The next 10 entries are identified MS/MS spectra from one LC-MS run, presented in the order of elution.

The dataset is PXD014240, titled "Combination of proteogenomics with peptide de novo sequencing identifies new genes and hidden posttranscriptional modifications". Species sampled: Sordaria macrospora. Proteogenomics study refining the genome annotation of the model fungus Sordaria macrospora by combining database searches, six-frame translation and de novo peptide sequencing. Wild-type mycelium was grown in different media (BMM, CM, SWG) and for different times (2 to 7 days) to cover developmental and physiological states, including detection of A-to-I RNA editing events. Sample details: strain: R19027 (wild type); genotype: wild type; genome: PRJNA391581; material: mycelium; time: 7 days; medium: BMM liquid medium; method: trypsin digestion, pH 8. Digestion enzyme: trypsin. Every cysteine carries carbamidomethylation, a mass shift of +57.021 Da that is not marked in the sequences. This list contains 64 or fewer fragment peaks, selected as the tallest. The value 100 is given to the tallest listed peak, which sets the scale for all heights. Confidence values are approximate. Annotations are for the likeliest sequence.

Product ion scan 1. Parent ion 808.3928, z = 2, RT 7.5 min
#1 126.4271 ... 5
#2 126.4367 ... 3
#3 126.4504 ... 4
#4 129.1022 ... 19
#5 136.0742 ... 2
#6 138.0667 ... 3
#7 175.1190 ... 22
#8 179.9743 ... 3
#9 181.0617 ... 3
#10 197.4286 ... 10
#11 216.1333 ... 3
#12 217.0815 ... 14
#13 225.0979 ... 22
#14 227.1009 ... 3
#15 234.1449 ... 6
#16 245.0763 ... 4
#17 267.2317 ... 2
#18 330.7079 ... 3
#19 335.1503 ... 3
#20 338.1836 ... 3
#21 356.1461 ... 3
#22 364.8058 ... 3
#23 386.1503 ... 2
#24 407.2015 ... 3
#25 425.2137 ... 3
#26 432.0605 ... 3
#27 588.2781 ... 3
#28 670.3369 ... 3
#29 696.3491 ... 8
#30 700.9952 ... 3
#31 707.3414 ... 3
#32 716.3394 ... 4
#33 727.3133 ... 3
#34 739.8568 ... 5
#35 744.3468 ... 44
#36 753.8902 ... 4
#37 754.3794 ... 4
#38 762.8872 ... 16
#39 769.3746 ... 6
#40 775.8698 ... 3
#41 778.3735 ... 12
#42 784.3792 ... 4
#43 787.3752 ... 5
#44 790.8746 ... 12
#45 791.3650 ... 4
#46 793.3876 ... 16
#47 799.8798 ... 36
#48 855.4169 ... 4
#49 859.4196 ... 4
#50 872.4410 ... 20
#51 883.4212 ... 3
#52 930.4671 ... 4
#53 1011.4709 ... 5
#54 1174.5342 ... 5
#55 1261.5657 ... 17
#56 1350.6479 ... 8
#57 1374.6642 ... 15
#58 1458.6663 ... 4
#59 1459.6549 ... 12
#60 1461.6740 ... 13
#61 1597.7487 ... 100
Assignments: 175.1190 (y1); 335.1503 (y2); 744.3468 (y6); 696.3491 (y11 2+); 739.8568 (y12 2+); 225.0979 (b2); 338.1836 (b3); 425.2137 (b4); 588.2781 (b5); 716.3394 (b6); 872.4410 (b7); 727.3133 (y6-NH3); 883.4212 (y7-NH3); 1011.4709 (y8-NH3); 1174.5342 (y9-NH3); 1261.5657 (y10-NH3); 1374.6642 (y11-NH3); 1461.6740 (y12-NH3); 407.2015 (b4-H2O); 855.4169 (b7-NH3); 799.8798 (prec-NH3 2+); 386.1503 (internal-PQC); 136.0742 (Y immonium)
Peptide candidates:
* HSLSYQRPSPQCR (0.99)
Precursor neutral mass: 1614.771 Da

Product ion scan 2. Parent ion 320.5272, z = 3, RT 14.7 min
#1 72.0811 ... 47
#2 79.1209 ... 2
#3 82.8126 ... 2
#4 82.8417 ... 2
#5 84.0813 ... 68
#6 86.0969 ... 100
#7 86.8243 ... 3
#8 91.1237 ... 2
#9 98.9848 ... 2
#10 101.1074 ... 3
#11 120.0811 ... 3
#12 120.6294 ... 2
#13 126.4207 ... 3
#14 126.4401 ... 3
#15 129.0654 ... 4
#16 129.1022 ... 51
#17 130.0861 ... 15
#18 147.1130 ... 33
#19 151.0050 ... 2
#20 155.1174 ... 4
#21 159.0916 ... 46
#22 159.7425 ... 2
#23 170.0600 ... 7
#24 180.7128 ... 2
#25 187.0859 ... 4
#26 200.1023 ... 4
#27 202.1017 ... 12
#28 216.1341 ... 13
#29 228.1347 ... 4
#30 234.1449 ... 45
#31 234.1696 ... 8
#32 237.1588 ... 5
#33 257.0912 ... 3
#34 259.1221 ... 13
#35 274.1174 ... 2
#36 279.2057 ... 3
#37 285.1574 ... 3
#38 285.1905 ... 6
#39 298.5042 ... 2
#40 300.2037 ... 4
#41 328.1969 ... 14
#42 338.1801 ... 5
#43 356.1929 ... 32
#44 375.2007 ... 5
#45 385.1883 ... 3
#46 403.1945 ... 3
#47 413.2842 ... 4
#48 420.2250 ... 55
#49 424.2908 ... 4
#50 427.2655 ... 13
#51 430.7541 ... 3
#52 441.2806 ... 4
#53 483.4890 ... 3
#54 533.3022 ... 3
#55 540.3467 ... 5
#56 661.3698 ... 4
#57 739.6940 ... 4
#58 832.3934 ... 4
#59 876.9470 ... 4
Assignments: 147.1130 (y1); 234.1449 (y2); 420.2250 (y3); 533.3022 (y4); 661.3698 (y6); 430.7541 (y8 2+); 427.2655 (b5); 540.3467 (b6); 129.1022 (y1-H2O); 130.0861 (y1-NH3); 216.1341 (y2-H2O); 403.1945 (y3-NH3); 202.1017 (y3-NH3 2+); 129.0654 (internal-AG); 200.1023 (internal-AGA); 274.1174 (internal-WS); 328.1969 (internal-KAGA); 72.0811 (V immonium); 84.0813 (K-NH3 immonium); 86.0969 (L/I immonium); 101.1074 (K immonium); 159.0916 (W immonium)
Peptide candidates:
* VKAGALWSK (0.99)
Precursor neutral mass: 958.560 Da

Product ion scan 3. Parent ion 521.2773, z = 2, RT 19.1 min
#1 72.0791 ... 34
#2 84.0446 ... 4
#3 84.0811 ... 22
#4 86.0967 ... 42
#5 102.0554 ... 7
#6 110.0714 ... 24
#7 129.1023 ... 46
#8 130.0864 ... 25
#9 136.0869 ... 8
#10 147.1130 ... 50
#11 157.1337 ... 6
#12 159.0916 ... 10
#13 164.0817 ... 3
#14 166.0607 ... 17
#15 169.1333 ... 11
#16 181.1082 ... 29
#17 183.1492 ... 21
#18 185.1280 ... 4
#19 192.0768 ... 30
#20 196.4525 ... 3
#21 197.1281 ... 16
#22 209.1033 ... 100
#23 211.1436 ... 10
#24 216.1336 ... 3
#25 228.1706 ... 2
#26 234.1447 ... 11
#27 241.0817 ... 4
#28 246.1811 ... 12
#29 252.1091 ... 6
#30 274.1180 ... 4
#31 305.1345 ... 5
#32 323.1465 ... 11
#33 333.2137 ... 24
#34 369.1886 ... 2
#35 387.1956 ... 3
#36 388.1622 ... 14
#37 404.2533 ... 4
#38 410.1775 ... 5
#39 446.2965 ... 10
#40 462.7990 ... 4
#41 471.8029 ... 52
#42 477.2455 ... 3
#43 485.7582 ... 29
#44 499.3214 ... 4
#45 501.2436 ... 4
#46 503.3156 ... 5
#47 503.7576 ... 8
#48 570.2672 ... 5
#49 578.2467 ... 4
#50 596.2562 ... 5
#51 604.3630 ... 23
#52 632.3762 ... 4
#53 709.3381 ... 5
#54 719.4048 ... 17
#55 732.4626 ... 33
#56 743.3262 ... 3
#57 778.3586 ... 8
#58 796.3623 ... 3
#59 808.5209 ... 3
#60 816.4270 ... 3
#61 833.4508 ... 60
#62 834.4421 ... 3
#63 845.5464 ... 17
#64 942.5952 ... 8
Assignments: 147.1130 (y1); 246.1811 (y2); 333.2137 (y3); 446.2965 (y4); 632.3762 (y5); 719.4048 (y6); 833.4508 (y7); 485.7582 (y8 2+); 209.1033 (b2); 323.1465 (b3); 410.1775 (b4); 596.2562 (b5); 709.3381 (b6); 129.1023 (y1-H2O); 130.0864 (y1-NH3); 228.1706 (y2-H2O); 816.4270 (y7-NH3); 477.2455 (y8-NH3 2+); 305.1345 (b3-H2O); 578.2467 (b5-H2O); 778.3586 (b7-H2O); 181.1082 (a2); 252.1091 (internal-HN); 274.1180 (internal-SW); 388.1622 (internal-NSW); 501.2436 (internal-NSWL); 72.0791 (V immonium); 84.0811 (K-NH3 immonium); 86.0967 (L/I immonium); 110.0714 (H immonium); 159.0916 (W immonium)
Peptide candidates:
* AHNSWLSVK (0.99)
Precursor neutral mass: 1040.540 Da

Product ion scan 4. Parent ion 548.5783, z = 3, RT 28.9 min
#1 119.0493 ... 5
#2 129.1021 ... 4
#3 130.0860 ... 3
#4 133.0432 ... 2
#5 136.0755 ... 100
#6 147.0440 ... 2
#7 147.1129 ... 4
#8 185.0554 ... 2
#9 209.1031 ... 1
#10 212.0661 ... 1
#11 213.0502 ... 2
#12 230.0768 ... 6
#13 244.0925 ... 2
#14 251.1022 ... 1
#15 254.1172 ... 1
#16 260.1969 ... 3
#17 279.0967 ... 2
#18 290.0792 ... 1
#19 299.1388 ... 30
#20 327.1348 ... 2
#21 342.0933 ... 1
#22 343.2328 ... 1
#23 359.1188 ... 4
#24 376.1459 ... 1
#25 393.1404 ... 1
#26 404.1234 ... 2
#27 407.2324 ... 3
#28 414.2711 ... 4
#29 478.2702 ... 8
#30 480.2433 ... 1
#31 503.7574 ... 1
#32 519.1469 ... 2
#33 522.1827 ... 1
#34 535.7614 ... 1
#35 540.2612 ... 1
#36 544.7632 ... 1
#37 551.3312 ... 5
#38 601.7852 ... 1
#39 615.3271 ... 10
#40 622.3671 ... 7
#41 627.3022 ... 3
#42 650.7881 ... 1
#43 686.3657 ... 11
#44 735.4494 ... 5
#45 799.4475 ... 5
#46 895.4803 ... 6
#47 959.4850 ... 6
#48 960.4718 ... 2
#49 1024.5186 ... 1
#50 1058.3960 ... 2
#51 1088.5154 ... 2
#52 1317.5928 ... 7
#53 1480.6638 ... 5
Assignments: 147.1129 (y1); 260.1969 (y2); 407.2324 (y3); 478.2702 (y4); 615.3271 (y5); 686.3657 (y6); 799.4475 (y7); 959.4850 (y8); 480.2433 (y8 2+); 1088.5154 (y9); 544.7632 (y9 2+); 601.7852 (y10 2+); 1317.5928 (y11); 1480.6638 (y12); 327.1348 (b2); 129.1021 (y1-H2O); 130.0860 (y1-NH3); 343.2328 (y3-CH4SO); 414.2711 (y4-CH4SO); 551.3312 (y5-CH4SO); 622.3671 (y6-CH4SO); 735.4494 (y7-CH4SO); 895.4803 (y8-CH4SO); 1024.5186 (y9-CH4SO); 535.7614 (y9-H2O 2+); 650.7881 (y11-NH3 2+); 299.1388 (a2); 209.1031 (internal-AH); 230.0768 (internal-DN); 244.0925 (internal-NE); 251.1022 (internal-YD-CO); 279.0967 (internal-YD); 290.0792 (internal-EC); 359.1188 (internal-DNE); 393.1404 (internal-YDN); 404.1234 (internal-NEC); 519.1469 (internal-DNEC); 522.1827 (internal-YDNE); 133.0432 (C(cam) immonium); 136.0755 (Y immonium)
Peptide candidates:
* YYDNECLAHAM(ox)LK (0.99)
Precursor neutral mass: 1642.713 Da

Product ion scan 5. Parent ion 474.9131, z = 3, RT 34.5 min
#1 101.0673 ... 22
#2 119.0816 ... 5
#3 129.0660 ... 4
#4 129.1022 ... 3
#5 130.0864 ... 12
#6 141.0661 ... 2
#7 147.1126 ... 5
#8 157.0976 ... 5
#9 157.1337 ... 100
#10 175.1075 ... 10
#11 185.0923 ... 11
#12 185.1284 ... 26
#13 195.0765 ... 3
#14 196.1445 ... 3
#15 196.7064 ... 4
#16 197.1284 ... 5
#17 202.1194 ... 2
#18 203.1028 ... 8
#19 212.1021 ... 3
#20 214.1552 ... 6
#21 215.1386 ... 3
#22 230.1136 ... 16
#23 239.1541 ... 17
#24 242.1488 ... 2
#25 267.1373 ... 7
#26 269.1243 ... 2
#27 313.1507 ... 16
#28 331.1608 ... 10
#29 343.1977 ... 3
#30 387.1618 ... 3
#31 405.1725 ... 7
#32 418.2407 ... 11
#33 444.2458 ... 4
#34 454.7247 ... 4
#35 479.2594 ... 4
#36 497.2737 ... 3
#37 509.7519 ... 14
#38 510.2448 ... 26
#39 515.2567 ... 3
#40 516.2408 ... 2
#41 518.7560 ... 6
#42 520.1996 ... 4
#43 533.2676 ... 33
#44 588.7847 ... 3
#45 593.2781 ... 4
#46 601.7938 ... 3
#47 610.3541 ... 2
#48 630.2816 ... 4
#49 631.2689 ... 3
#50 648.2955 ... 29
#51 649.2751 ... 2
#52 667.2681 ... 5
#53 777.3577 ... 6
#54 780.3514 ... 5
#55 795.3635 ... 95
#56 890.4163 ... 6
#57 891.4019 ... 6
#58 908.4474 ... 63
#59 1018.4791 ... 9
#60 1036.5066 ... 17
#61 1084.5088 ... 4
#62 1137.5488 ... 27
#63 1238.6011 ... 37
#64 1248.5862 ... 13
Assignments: 147.1126 (y1); 418.2407 (y3); 533.2676 (y4); 267.1373 (y4 2+); 648.2955 (y5); 795.3635 (y6); 908.4474 (y7); 454.7247 (y7 2+); 1036.5066 (y8); 518.7560 (y8 2+); 1137.5488 (y9); 1238.6011 (y10); 185.1284 (b2); 129.1022 (y1-H2O); 130.0864 (y1-NH3); 515.2567 (y4-H2O); 516.2408 (y4-NH3); 630.2816 (y5-H2O); 631.2689 (y5-NH3); 777.3577 (y6-H2O); 509.7519 (y8-H2O 2+); 510.2448 (y8-NH3 2+); 497.2737 (b5-H2O); 610.3541 (b6-H2O); 157.1337 (a2); 175.1075 (internal-TT-CO); 185.0923 (internal-TT-H2O); 197.1284 (internal-LT-H2O); 202.1194 (internal-TQ-CO); 203.1028 (internal-TT); 212.1021 (internal-TQ-H2O); 214.1552 (internal-QI-CO); 215.1386 (internal-LT); 230.1136 (internal-TQ); 242.1488 (internal-QI); 313.1507 (internal-TTQ-H2O); 331.1608 (internal-TTQ); 343.1977 (internal-TQI); 387.1618 (internal-DDR); 444.2458 (internal-LTTQ)
Peptide candidates:
* ALTTQIFDDRDK (0.99)
Precursor neutral mass: 1421.717 Da

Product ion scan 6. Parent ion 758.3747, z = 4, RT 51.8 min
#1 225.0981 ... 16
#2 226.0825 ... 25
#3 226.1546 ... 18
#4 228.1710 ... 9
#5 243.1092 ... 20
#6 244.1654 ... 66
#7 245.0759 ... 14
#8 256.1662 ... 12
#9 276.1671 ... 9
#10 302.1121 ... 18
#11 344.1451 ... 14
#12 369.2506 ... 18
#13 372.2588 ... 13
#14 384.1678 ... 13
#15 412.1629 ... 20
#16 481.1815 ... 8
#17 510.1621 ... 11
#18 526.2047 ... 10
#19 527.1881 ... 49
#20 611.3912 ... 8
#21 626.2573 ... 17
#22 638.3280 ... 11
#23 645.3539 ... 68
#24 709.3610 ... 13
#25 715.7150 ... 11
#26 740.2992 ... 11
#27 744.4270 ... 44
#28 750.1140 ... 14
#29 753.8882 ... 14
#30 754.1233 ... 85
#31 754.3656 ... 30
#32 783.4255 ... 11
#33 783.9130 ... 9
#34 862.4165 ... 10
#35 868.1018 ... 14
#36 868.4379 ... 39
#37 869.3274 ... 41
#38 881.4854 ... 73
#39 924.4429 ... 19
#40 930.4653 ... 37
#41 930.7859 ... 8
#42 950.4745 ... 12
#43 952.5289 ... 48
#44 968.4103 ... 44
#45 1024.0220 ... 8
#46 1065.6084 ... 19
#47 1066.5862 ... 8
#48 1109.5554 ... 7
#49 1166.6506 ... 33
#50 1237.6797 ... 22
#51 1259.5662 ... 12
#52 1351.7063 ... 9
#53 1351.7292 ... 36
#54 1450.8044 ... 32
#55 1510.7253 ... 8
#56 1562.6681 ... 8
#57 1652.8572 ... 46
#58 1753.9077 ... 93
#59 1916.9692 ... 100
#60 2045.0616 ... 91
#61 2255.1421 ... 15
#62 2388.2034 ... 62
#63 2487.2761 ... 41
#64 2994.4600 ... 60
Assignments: 244.1654 (y2); 372.2588 (y3); 645.3539 (y6); 744.4270 (y7); 881.4854 (y8); 952.5289 (y9); 1065.6084 (y10); 1166.6506 (y11); 1237.6797 (y12); 1351.7292 (y13); 1450.8044 (y14); 783.4255 (y15 2+); 1652.8572 (y16); 1753.9077 (y17); 1916.9692 (y18); 2045.0616 (y19); 2388.2034 (y22); 2487.2761 (y23); 868.1018 (y24 3+); 243.1092 (b2); 226.1546 (y2-H2O); 950.4745 (y18-NH3 2+); 2255.1421 (y21-H2O); 225.0981 (b2-H2O); 226.0825 (b2-NH3); 412.1629 (b3-NH3); 526.2047 (b4-H2O); 527.1881 (b4-NH3); 626.2573 (b5-NH3); 740.2992 (b6-H2O); 968.4103 (b8-H2O); 1259.5662 (b10-H2O); 1562.6681 (b13-H2O); 754.1233 (prec-NH3 4+); 228.1710 (internal-VK); 245.0759 (internal-DE); 302.1121 (internal-WD); 344.1451 (internal-VDE); 868.4379 (y24 3+ 13C)
Peptide candidates:
* QNWDVDEVKYTSDVNATLAHVGSEKPK (0.99)
Precursor neutral mass: 3029.470 Da

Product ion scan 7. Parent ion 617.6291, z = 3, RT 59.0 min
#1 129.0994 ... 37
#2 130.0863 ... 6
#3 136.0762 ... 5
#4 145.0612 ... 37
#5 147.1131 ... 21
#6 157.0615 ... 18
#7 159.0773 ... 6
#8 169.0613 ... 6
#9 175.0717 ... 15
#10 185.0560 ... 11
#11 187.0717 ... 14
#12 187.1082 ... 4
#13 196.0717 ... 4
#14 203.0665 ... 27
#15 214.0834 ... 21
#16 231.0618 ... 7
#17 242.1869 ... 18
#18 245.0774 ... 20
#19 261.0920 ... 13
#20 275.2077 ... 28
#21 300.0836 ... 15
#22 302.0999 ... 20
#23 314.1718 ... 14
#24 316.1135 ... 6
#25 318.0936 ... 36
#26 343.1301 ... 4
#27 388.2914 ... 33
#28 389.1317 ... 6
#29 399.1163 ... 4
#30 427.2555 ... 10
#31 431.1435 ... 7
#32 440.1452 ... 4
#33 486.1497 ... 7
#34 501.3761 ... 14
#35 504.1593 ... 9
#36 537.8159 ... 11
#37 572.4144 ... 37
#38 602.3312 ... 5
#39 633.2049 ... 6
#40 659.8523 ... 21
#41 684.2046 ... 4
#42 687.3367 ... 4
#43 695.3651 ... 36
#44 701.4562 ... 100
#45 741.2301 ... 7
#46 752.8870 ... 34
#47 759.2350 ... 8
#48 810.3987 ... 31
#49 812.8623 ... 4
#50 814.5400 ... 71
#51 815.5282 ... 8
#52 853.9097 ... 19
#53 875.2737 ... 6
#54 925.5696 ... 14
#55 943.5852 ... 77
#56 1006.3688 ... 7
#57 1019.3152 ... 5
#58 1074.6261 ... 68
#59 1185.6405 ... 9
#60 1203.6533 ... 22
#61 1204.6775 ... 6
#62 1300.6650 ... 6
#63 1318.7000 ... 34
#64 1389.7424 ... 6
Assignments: 147.1131 (y1); 275.2077 (y2); 388.2914 (y3); 501.3761 (y4); 572.4144 (y5); 701.4562 (y6); 814.5400 (y7); 943.5852 (y8); 1074.6261 (y9); 537.8159 (y9 2+); 1203.6533 (y10); 602.3312 (y10 2+); 1318.7000 (y11); 659.8523 (y11 2+); 1389.7424 (y12); 695.3651 (y12 2+); 752.8870 (y13 2+); 810.3987 (y14 2+); 853.9097 (y15 2+); 145.0612 (b2); 130.0863 (y1-NH3); 925.5696 (y8-H2O); 214.0834 (b3-H2O); 759.2350 (b8-H2O); 1019.3152 (b10-H2O); 157.0615 (internal-SS-H2O); 159.0773 (internal-DA-CO); 175.0717 (internal-SS); 185.0560 (internal-SD-H2O); 187.0717 (internal-DA); 203.0665 (internal-SD); 231.0618 (internal-DD); 242.1869 (internal-LK); 245.0774 (internal-DE); 261.0920 (internal-EM); 300.0836 (internal-SDD-H2O); 302.0999 (internal-DDA); 314.1718 (internal-IEA); 316.1135 (internal-ADE); 318.0936 (internal-SDD); 389.1317 (internal-SDDA); 427.2555 (internal-IEAI); 431.1435 (internal-DADE)
Peptide candidates:
* GSSDDADEMEIEAILKK (0.99)
Precursor neutral mass: 1849.865 Da

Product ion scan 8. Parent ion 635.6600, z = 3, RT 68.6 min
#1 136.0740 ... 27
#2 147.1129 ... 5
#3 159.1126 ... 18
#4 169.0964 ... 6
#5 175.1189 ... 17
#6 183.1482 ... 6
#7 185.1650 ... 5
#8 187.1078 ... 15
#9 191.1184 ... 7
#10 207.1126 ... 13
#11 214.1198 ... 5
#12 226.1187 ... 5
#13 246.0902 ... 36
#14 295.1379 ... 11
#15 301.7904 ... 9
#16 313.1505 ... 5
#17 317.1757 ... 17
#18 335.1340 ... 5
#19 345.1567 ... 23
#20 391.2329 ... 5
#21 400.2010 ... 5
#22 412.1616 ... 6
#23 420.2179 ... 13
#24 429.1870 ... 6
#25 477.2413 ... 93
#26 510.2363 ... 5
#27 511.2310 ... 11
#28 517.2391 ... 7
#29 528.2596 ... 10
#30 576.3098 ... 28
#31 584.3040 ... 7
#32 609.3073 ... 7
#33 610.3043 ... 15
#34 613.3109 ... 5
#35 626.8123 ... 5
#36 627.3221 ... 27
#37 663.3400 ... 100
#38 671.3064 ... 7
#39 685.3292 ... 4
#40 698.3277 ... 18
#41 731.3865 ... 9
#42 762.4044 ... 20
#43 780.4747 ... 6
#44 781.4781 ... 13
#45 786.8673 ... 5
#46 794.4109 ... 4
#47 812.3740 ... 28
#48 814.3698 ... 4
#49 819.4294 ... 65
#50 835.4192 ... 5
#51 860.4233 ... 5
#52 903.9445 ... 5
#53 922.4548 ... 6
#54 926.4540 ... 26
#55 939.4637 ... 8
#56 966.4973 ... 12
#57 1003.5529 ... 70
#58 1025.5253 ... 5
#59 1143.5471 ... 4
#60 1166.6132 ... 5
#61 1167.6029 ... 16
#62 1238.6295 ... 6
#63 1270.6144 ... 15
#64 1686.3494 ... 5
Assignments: 175.1189 (y1); 420.2179 (y4); 477.2413 (y5); 576.3098 (y6); 663.3400 (y7); 762.4044 (y8); 819.4294 (y9); 966.4973 (y10); 429.1870 (b3); 528.2596 (b4); 627.3221 (b5); 939.4637 (b9); 1143.5471 (b11); 412.1616 (b3-NH3); 510.2363 (b4-H2O); 511.2310 (b4-NH3); 609.3073 (b5-H2O); 610.3043 (b5-NH3); 835.4192 (b8-NH3); 159.1126 (internal-VS-CO); 169.0964 (internal-PA); 187.1078 (internal-VS); 226.1187 (internal-PAG); 313.1505 (internal-PAGS); 517.2391 (internal-PAGSFG)
Peptide candidates:
* QNWVVPAGSFGVSVGASSR (0.99)
Precursor neutral mass: 1903.958 Da

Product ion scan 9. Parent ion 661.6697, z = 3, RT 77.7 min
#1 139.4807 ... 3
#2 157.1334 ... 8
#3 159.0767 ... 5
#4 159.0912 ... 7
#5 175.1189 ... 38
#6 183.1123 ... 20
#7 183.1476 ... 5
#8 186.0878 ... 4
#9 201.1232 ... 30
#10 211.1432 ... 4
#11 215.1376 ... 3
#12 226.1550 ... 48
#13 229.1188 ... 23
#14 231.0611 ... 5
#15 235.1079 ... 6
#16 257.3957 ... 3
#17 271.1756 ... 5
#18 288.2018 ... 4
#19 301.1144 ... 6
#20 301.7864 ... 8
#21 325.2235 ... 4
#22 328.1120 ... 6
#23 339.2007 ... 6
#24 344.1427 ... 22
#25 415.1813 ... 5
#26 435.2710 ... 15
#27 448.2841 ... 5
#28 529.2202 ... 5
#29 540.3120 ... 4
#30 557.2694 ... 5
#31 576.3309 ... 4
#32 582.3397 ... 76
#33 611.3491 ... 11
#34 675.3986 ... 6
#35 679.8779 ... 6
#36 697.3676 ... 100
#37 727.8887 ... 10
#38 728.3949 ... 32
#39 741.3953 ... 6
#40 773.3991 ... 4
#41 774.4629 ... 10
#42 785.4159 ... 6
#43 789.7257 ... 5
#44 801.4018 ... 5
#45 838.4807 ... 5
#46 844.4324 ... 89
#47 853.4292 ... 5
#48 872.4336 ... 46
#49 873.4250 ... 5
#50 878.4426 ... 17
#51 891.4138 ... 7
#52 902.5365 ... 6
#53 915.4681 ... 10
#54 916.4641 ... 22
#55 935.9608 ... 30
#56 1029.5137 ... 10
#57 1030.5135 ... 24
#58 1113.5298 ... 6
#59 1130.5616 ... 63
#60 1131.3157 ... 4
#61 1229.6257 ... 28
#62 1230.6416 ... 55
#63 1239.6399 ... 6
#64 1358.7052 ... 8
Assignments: 175.1189 (y1); 288.2018 (y2); 435.2710 (y3); 582.3397 (y4); 697.3676 (y5); 844.4324 (y6); 915.4681 (y7); 1029.5137 (y8); 1130.5616 (y9); 1229.6257 (y10); 727.8887 (y12 2+); 229.1188 (b2); 344.1427 (b3); 415.1813 (b4); 529.2202 (b5); 853.4292 (b8); 271.1756 (y2-NH3); 1113.5298 (y9-NH3); 557.2694 (y9-NH3 2+); 201.1232 (a2); 186.0878 (internal-AN); 226.1550 (internal-PK); 231.0611 (internal-DD); 301.1144 (internal-DAN); 325.2235 (internal-PKV); 540.3120 (internal-PKVTN); 611.3491 (internal-PKVTNA)
Peptide candidates:
* LDDANPKVTNAFDFFLR (0.99)
Precursor neutral mass: 1981.987 Da

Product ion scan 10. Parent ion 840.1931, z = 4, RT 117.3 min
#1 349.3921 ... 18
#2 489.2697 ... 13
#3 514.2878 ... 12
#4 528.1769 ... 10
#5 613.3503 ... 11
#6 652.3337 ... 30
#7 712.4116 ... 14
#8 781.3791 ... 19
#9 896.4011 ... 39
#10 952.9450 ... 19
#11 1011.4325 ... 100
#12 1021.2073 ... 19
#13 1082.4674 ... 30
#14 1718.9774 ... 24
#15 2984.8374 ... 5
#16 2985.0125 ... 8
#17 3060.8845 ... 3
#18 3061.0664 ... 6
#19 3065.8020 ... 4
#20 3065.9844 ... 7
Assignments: 489.2697 (y4); 652.3337 (y5); 781.3791 (y6); 896.4011 (y7); 1011.4325 (y8); 1082.4674 (y9); 514.2878 (b5); 613.3503 (b6); 712.4116 (b7)
Peptide candidates:
* VATLEVVPVLLQLLTKQDEDAADDEYNISR (0.90)
Precursor neutral mass: 3356.743 Da